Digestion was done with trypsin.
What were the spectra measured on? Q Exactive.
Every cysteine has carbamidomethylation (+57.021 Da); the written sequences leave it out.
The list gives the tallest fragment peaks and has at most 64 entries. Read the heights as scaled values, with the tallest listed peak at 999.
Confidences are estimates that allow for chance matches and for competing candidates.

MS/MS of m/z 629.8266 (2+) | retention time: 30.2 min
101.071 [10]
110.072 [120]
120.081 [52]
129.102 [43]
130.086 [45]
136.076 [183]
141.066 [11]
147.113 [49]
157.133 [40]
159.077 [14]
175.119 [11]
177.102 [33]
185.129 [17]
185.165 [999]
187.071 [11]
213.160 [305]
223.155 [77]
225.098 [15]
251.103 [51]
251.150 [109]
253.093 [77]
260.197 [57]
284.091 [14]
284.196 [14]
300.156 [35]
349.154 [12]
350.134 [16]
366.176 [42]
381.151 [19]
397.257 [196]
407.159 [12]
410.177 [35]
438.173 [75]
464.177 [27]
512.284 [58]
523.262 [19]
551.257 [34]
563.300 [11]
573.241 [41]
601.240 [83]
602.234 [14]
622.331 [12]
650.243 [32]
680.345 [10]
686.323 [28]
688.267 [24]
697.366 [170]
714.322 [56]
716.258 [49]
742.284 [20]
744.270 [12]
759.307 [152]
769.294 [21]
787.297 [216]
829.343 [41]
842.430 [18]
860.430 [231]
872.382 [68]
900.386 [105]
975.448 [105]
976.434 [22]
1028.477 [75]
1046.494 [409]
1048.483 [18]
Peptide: VIADYGQDHIK
Confidence: firm
Error: +2.6 ppm | Backbone bonds with an ion: 8 of 10 | From protein: Phosphopentomutase (deoB, A0AAE6M909) | Residues: 131-141
What each peak is: immonium Q (101.071), immonium H (110.072), y1-H2O (129.102), y1-NH3 (130.086), immonium Y (136.076), y1 (147.113), int IA-CO (157.133), int AD-CO (159.077), int IA (185.129), a2 (185.165), int AD (187.071), b2 (213.160), int HI-CO (223.155), int DH-CO (225.098), int HI (251.150), int DH (253.093), y2 (260.197), b3 (284.196), int IAD (300.156), int YGQ (349.154), int ADY (350.134), int DHI (366.176), int QDH (381.151), y3 (397.257), int ADYG (407.159), int GQDH (438.173), int DYGQ (464.177), y4 (512.284), y5-H2O (622.331), y6-NH3 (680.345), y6 (697.366), y7 (860.430), y8 (975.448), y9-H2O (1028.477), y9 (1046.494)